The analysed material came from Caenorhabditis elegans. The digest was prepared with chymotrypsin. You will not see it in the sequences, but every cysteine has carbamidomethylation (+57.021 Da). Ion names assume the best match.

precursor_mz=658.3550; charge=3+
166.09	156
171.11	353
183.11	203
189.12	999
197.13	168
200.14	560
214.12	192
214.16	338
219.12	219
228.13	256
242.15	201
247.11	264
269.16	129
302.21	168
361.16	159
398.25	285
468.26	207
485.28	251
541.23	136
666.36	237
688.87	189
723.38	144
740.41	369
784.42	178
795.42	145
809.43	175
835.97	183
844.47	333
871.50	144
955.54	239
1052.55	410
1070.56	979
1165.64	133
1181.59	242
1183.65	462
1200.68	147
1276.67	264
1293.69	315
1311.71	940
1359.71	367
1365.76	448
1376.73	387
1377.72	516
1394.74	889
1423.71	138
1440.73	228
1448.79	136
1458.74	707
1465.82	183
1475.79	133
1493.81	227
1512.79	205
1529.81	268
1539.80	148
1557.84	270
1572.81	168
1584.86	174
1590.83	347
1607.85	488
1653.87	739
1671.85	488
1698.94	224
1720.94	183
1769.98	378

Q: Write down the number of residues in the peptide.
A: It has 18 residues.

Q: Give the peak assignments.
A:
mz,ion
171.11,y2-H2O
189.12,y2
200.14,internal NI-CO
214.12,internal VN
214.16,a2
219.12,internal M(+15.99)V-CO
228.13,internal NI
242.15,b2
247.11,internal M(+15.99)V
302.21,y3
361.16,internal M(+15.99)VN
398.25,b3
468.26,b4-NH3
485.28,b4
666.36,b6-NH3
723.38,b7-NH3
740.41,b7
809.43,b8-H2O
955.54,b9
1052.55,b10-H2O
1070.56,b10
1165.64,b11-H2O
1183.65,b11
1293.69,b12-H2O
1311.71,b12
1394.74,b13-CH4SO
1440.73,b13-H2O
1458.74,b13
1493.81,b14-CH4SO
1539.80,b14-H2O
1607.85,b15-CH4SO
1671.85,b15
1720.94,b16-CH4SO

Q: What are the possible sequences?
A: QIRSPTGSKDLQM(+15.99)VNIGL
Assignment confidence: 99%
Also possible: nothing close

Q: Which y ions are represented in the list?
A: y2 and y3.